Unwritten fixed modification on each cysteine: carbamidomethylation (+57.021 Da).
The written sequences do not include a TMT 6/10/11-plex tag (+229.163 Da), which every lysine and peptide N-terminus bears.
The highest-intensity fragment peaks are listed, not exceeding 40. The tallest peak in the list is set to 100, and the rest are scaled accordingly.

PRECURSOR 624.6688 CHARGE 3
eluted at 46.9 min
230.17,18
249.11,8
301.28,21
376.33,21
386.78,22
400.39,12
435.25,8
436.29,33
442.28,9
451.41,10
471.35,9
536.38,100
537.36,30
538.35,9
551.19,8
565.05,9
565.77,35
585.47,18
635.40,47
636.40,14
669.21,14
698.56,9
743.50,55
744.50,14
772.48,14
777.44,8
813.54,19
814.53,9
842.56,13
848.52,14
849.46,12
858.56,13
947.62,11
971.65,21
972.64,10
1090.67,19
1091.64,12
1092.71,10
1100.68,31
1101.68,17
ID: TSPLDVEEHVCK (confidence 99%)
Theoretical neutral mass: 1870.9864 Da; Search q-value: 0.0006; Protein: Small ribosomal subunit protein uS15 N-terminal domain-containing protein (PECAL_6P09610, A0A8J2T1K0); Position in protein: 28-39; Species: Pelagomonas calceolata; Precursor neutral mass: 1870.985 Da
Peak assignments: y1+ at 376.33, y2+ at 536.38, y3+ at 635.40, y4+ at 772.48, y4++ at 386.78, y5++ at 451.41, y7++ at 565.77, b5+ at 743.50, b6+ at 842.56, b7+ at 971.65, b8+ at 1100.68, b8++ at 551.19, b10++ at 669.21, b2-H2O+ at 400.39, y2+ M+1 at 537.36, y3+ M+1 at 636.40, b5+ M+1 at 744.50, b7+ M+1 at 972.64, b8+ M+1 at 1101.68

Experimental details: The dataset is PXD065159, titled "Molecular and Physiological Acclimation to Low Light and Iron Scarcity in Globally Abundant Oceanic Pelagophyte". This sample is of Pelagomonas calceolata origin. Recorded for this sample: strain: CCMP1756; material: cells; medium: Aquil synthetic seawater; mixed conditions: iron replete, deplete and resupply at high and low light, day and night, plus pooled reference; fraction: 4. The protease here was trypsin. Fragmentation: CID; instrument: LTQ Orbitrap Velos. Fragment tolerance: 0.5 m/z.